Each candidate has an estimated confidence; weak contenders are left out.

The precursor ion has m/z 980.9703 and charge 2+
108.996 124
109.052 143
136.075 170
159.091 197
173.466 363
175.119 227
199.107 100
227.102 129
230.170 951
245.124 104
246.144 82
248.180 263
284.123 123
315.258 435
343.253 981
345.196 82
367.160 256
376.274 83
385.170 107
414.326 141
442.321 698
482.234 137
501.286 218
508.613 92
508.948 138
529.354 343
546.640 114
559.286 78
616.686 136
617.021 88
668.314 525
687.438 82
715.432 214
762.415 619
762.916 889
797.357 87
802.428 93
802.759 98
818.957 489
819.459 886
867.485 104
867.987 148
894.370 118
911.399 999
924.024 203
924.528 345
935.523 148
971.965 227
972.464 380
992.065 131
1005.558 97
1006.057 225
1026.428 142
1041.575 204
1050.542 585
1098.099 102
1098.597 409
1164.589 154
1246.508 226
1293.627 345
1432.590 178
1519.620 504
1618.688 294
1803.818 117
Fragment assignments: nothing assigned
Top hit: not identified
Neutral mass: 1959.926 Da

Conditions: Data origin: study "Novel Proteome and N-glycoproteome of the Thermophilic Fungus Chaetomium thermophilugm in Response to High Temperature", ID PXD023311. Sample organism: Thermochaetoides thermophila. Peptides were produced with trypsin as the protease. Spectra were acquired by HCD fragmentation; the instrument was Q Exactive Plus.